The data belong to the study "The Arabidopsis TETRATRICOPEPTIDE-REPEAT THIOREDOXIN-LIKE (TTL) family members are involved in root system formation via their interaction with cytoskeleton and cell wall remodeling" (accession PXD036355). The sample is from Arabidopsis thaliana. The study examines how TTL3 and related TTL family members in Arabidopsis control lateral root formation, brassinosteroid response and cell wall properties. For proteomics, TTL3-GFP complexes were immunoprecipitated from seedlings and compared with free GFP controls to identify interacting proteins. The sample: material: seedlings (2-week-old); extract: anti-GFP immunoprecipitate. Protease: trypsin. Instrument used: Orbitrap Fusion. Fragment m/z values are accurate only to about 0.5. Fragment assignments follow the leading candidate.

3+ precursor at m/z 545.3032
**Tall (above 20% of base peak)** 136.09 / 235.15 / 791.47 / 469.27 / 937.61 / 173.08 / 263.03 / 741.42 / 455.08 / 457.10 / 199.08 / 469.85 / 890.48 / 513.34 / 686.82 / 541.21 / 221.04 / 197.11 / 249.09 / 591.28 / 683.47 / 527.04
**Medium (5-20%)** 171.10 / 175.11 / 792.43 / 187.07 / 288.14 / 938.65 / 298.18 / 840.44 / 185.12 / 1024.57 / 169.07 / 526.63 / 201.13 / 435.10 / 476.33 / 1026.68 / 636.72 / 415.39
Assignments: imm(Y) (136.09) | a2 (235.15) | b2 (263.03) | y8²⁺ (469.27) | y4 (541.21) | b11²⁺ (591.28) | y11²⁺ (636.72) | y12²⁺ (686.82) | y6 (741.42) | y7 (840.44) | y8 (937.61) | y8 isotope (938.65) | y9 (1024.57)
Candidate sequences:
* VYVTFSPVSISH[Carbamidomethyl]IK [50%]
* VYVTFSPVSISHIK[Carbamidomethyl] [20%]
The doubt is over which residue is modified.